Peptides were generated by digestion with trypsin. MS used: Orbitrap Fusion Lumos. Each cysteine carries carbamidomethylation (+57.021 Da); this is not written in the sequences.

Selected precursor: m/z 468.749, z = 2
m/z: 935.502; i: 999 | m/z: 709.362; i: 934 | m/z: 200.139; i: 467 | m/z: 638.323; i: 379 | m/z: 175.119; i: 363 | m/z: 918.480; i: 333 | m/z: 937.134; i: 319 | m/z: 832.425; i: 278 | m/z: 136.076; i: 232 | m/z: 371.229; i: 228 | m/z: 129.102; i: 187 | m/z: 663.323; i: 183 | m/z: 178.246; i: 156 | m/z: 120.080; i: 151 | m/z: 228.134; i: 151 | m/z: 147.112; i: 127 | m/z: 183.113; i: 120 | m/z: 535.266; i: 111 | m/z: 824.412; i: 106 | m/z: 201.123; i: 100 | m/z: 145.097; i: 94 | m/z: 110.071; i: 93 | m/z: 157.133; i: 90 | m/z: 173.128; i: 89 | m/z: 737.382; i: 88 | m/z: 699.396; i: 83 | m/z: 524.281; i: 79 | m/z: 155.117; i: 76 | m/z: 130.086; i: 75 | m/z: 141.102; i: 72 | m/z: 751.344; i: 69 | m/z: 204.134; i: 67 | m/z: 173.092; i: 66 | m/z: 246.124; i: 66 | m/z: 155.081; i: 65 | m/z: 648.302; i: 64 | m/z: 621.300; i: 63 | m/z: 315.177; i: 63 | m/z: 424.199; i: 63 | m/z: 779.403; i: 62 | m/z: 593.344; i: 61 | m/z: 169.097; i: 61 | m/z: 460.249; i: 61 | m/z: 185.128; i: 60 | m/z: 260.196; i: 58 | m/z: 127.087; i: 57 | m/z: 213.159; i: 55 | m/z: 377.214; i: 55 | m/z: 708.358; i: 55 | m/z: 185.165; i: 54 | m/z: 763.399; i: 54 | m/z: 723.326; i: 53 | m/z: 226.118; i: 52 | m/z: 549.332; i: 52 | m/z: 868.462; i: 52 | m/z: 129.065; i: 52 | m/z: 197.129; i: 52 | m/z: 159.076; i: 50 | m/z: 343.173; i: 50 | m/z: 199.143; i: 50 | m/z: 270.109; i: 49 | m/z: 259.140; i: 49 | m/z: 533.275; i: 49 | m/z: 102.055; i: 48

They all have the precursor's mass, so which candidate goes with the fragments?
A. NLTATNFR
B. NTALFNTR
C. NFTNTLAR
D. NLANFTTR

D, which is NLANFTTR.

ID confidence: confident
Assignments: y1 +R at 175.119 | y3 +TT at 377.214 | y4 +F at 524.281 | y5 +N at 638.323 | y6 +A at 709.362 | b2 +NL at 228.134 | y2-NH3 at 259.140 | y5-NH3 at 621.300 | a2 at 200.139 | imm(F) at 120.080